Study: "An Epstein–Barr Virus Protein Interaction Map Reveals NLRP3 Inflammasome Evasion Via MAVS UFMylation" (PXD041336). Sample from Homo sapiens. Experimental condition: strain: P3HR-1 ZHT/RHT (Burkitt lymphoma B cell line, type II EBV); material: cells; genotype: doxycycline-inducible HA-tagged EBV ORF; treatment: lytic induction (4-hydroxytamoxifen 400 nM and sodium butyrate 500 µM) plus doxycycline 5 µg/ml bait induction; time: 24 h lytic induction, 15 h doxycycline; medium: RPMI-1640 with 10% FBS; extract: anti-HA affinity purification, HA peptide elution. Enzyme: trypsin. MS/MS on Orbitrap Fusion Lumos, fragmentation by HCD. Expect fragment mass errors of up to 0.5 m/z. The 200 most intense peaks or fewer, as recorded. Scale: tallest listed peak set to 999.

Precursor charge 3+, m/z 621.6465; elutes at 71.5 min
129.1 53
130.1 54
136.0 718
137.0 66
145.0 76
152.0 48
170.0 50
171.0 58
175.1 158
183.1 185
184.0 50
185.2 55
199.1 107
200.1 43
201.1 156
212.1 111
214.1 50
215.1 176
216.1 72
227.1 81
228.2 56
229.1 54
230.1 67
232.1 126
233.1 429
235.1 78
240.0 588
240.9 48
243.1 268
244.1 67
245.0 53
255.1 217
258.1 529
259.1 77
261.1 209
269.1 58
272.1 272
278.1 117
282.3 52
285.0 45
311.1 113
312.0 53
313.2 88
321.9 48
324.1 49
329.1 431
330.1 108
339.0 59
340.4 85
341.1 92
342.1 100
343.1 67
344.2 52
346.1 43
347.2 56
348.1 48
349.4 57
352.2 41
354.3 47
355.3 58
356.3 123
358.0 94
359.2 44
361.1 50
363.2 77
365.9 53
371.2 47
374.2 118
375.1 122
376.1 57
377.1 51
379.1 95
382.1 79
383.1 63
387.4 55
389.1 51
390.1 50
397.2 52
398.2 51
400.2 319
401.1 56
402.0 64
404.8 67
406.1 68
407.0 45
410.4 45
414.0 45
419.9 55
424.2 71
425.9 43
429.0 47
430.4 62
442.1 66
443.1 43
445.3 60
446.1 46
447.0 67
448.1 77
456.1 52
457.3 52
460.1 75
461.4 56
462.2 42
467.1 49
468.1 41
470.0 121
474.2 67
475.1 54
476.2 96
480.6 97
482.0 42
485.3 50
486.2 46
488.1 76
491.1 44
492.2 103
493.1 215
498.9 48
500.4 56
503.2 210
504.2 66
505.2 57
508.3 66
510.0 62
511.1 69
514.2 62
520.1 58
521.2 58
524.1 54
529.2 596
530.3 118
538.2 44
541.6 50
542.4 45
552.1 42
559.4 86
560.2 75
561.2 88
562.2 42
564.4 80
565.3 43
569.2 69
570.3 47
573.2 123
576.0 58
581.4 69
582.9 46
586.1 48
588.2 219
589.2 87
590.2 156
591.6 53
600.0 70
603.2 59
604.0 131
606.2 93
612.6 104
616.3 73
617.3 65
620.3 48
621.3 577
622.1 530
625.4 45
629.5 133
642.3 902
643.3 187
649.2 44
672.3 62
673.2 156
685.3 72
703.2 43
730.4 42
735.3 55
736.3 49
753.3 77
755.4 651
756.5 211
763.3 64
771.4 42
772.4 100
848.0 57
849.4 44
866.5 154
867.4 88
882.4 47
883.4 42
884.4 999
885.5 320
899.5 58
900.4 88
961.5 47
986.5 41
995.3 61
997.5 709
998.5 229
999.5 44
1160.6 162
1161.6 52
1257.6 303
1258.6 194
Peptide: [Acetyl]-ASGAYNPYIEIIEQPR - 99%
Modifications: acetylation on the N-terminus
Calculated mass: 1861.9210 Da
Precursor error: -1.8 ppm
Intensity explained: 43%
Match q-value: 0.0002
Taxon: Homo sapiens
Interpreted peaks: 136.0 immonium Y, 175.1 y(1), 183.1 b(2)-H2O, 201.1 b(2), 230.1 a(3), 240.0 b(3)-H2O, 255.1 y(2)-NH3, 258.1 b(3), 272.1 y(2), 311.1 b(4)-H2O, 329.1 b(4), 400.2 y(3), 401.1 y(3) M+1, 492.2 b(5), 529.2 y(4), 530.3 y(4) M+1, 588.2 b(6)-H2O, 606.2 b(6), 629.5 y(10)++, 642.3 y(5), 643.3 y(5) M+1, 703.2 b(7), 755.4 y(6), 756.5 y(6) M+1, 884.4 y(7), 885.5 y(7) M+1, 997.5 y(8), 998.5 y(8) M+1, 1160.6 y(9), 1161.6 y(9) M+1, 1257.6 y(10), 1258.6 y(10) M+1